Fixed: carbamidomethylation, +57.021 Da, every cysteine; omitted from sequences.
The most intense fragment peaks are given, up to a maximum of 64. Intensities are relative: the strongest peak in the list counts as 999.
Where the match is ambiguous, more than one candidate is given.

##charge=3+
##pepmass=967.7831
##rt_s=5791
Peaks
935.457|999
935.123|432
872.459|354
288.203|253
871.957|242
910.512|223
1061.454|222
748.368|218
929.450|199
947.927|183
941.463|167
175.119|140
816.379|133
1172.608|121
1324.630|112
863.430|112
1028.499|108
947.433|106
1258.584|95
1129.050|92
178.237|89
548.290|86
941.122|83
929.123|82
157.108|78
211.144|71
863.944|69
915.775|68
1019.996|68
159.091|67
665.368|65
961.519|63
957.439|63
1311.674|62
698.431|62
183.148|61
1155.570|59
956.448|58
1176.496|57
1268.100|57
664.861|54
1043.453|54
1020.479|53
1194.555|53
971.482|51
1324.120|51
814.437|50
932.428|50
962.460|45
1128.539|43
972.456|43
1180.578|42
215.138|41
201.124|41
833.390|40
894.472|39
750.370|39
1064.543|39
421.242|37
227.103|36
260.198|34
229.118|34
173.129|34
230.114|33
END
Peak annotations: 175.119 = y1 +R; 288.203 = y2 +L; 548.290 = y4 +ME; 748.368 = y6 +AE; 698.431 = b6; 910.512 = b8 +PD; 1172.608 = b10 +FD; 664.861 = b11^2 +R; 814.437 = b13^2 +WL; 871.957 = b14^2 +D; 157.108 = y1-18; 932.428 = y8-98; 1061.454 = y9-98; 1176.496 = y10-98; 816.379 = y13-98^2; 947.433 = y15-98^2; 1324.120 = y22-98^2; 1155.570 = b10-17; 1311.674 = b11-17; 863.430 = b14-17^2; 1028.499 = b17-98^2; 1128.539 = b19-98^2; 1258.584 = b21-98^2; 935.123 = precursor-98^3; 183.148 = internal PL-28; 201.124 = internal LD-28; 211.144 = internal PL; 229.118 = internal LD; 159.091 = imm W; 665.368 = b11^2 isotope; 872.459 = b14^2 isotope; 935.457 = precursor-98^3 isotope; 947.927 = y15-98^2 isotope; 1129.050 = b19-98^2 isotope; 1324.630 = y22-98^2 isotope
Proposed sequence: RPLFLAPDFDRWLDES[Phospho]DAEMELR
Est. probability: 0.99
Modifications: phosphorylation on S16
Precursor mass error: +2.4 ppm
Bond coverage: 10 of 22
Protein match: Very-long-chain (3R)-3-hydroxyacyl-CoA dehydratase 3 (Hacd3, Q8K2C9)
Residues: 99-121

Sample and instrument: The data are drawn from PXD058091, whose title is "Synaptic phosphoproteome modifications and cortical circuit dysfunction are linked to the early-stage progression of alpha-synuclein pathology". The sample was prepared from Mus musculus. Experimental condition: strain: C57; material: sensorimotor cortex homogenate; treatment: monomeric alpha-synuclein (control); time: 3 months post-injection; extract: phosphopeptide enrichment (PolyMAC). Proteolysis: trypsin. Instrument: Orbitrap Fusion Lumos, HCD.